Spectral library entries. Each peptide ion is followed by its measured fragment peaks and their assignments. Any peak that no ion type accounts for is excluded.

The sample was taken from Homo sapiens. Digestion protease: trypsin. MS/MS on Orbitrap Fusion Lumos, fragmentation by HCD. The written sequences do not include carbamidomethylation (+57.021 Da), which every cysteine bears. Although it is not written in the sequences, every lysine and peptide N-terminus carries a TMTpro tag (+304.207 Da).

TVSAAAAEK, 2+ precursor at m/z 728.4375
305.214 39 tag ion
378.268 11 a1
406.262 90 b1
451.320 86 y1
477.336 12 a2
487.321 11 b2-18
505.331 63 b2
562.352 8 y2-18
564.368 5 a3
574.352 7 b3-18
580.363 55 y2
592.363 56 b3
635.405 12 a4
645.389 18 b4-18
651.400 77 y3
663.400 68 b4
719.432 36 parent-18^2
722.437 74 y4
734.437 100 b5
787.461 4 b6-18
793.474 65 y5
805.474 94 b6
864.511 40 y6
876.510 69 b7
933.531 5 y7-18
951.542 83 y7
977.560 6 a8
1005.553 81 b8
1050.610 51 y8
Estimated probability: 99%

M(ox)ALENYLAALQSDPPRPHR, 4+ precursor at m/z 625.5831
136.076 17 immonium Y
157.134 2 internal-AL-28
175.119 9 y1
185.128 2 internal-AL
226.082 2 internal-EN-18
242.150 1 internal-LQ
244.093 2 internal-EN
256.165 2 internal-LAA
305.214 1 tag ion
331.125 1 internal-QSD
331.696 1 y5^2
371.709 3 y6-17^2
380.222 100 y6^2
409.231 3 y3
452.250 6 b1
459.290 2 b2-64
481.253 1 y8^2
495.293 2 a2
523.287 20 b2
545.281 5 y9^2
572.373 2 b3-64
585.326 4 internal-PPRPH
601.823 4 y10^2
636.371 13 b3
637.341 8 y11^2
645.361 1 y5-17
672.860 16 y12^2
701.416 2 b4-64
729.402 7 y13^2
742.411 6 y6-17
759.437 17 y6
765.414 7 b4
810.934 2 y14^2
815.459 4 b5-64
867.956 3 y15^2
879.457 20 b5
932.479 2 y16^2
978.522 1 b6-64
1014.526 2 a6
1042.520 6 b6
Estimated probability: 99%

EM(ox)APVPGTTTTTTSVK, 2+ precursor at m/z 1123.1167
305.214 7 tag ion
406.263 7 a1
434.257 26 b1
451.320 51 y1
517.294 10 b2-64
550.388 19 y2
581.293 13 b2
588.331 26 b3-64
624.334 12 a3
637.420 28 y3
652.330 31 b3
685.386 6 b4-64
699.394 7 y11^2
738.467 26 y4
749.381 7 b4
784.452 64 b5-64
820.456 16 a5
830.445 4 b5-18
839.515 14 y5
848.450 74 b5
940.566 12 y6
1041.611 10 y7
1091.117 91 parent-64^2
1142.662 9 y8
1241.665 5 b10-64
1305.671 5 b10
1379.773 8 y11-18
1397.779 100 y11
1593.899 36 y13
1631.845 5 b14-64
1664.943 7 y14
1776.906 5 b15-18
1794.896 5 b15
Estimated probability: 99%